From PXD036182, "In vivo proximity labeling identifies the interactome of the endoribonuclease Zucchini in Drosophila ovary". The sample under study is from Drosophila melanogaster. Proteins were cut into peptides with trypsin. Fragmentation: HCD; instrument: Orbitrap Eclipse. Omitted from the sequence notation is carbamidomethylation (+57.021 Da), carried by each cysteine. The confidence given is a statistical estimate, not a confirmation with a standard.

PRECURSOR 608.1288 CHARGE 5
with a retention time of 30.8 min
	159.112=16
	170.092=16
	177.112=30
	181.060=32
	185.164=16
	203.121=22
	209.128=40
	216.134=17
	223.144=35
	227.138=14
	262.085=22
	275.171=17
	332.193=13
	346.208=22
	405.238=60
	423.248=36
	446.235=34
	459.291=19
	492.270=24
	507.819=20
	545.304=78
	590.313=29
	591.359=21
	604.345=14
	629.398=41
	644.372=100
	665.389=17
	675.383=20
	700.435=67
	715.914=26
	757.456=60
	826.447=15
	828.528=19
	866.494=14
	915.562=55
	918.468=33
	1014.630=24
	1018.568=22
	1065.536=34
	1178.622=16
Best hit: NM(ox)SVIAHVDHGKSTLTDSLVSKAGIIAGAK 90%
Mods: oxidation on M2
Calculated mass: 3035.6074 Da
Precursor mass error: +0.1 ppm
Cleavages seen: 12 of 29
Protein: Eukaryotic translation elongation factor 2 (eEF2, P13060)
Position in protein: 21-50
Neutral mass: 3035.608 Da
Assigned peaks: 700.435 y8, 915.562 y10, 629.398 y7, 715.914 y15 2+, 1014.630 y11, 346.208 y4, 262.085 b2, 507.819 y11 2+, 459.291 y5, 828.528 y9, 275.171 y3, 665.389 y14 2+, 866.494 y18 2+
Likely interfering peptide: FKGTVAAEGGFLVVNGQK (3+), giving 332.193 y3, 446.235 y4, 545.304 y5, 604.345 b6, 644.372 y6, 675.383 b7, 757.456 y7, 918.468 b10, 1018.568 y10, 1065.536 b11, 1178.622 b12